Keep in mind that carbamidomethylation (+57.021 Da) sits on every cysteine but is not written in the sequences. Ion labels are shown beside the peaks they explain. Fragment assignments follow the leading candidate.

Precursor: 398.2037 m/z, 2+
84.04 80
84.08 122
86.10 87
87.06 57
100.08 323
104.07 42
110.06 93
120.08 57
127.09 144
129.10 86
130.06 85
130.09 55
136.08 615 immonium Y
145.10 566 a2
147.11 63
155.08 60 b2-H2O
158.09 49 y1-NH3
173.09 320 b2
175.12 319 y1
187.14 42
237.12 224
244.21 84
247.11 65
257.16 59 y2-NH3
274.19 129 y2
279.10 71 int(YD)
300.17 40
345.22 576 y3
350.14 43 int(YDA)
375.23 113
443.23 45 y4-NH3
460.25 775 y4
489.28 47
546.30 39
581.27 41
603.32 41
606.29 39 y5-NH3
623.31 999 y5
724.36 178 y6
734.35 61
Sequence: ATYDAVR
Posterior probability: 99%
PTMs: none | Calculated monoisotopic mass: 794.3923 Da | Explained intensity: 70% | Protein: Small ribosomal subunit protein uS5 (EHI_020280, C4M7U0) | Organism: Entamoeba histolytica | Observed mass: 794.393 Da
Probable second peptide in the scan: M[+15.9949]KWEGGNTVR [z=3] - 375.23 (y3), 489.28 (y4), 546.30 (y5), 603.32 (y6)

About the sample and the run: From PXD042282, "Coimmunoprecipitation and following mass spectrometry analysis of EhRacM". The sample was sourced from Entamoeba histolytica HM-1:IMSS. Sample details: strain: HM-1:IMSS; material: trophozoites; genotype: empty vector (pEhEx-HA mock); treatment: DSP crosslinking; medium: BIS medium; extract: anti-HA co-immunoprecipitation eluate. Digest: trypsin. Recorded on Orbitrap Fusion Lumos.